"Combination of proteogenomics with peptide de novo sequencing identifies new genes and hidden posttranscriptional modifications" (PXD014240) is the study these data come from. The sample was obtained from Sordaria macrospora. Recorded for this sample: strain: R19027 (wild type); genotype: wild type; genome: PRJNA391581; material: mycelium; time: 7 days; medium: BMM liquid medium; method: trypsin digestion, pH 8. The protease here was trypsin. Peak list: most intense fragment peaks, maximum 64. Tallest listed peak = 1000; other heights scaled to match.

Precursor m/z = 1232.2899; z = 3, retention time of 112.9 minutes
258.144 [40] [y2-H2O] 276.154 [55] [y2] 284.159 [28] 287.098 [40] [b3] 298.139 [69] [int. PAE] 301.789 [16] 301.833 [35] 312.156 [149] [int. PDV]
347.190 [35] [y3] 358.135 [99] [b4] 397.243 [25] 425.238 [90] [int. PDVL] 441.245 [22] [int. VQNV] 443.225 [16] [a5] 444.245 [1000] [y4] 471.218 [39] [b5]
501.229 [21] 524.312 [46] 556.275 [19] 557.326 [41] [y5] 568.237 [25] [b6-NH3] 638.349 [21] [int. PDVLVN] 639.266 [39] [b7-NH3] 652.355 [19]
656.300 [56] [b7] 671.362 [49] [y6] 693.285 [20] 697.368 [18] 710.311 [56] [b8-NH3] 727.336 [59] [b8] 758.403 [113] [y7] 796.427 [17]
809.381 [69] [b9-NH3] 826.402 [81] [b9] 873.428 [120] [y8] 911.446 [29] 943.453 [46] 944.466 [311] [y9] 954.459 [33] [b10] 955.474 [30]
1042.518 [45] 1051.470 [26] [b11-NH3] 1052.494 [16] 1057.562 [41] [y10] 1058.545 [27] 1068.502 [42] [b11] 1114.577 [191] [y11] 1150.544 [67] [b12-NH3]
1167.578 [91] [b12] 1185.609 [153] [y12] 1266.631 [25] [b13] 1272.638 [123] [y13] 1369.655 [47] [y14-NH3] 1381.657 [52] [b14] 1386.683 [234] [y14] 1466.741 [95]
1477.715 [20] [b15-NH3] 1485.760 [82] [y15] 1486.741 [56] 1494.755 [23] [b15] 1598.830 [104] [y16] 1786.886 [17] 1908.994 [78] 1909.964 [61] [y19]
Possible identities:
1. DGNAINAAVQNVVDLYGAPDVLVNSAGIADSNIPAEK	confident, 99%
Mods: none; Molecular formula: C159H256N44O57; Monoisotopic mass: 3693.8486 Da; Error: -0.2 ppm; Organism: Sordaria macrospora; Residues the ladder does not order: D1-N3, N6-A7, Y16-A18, P19-V21, E36-K37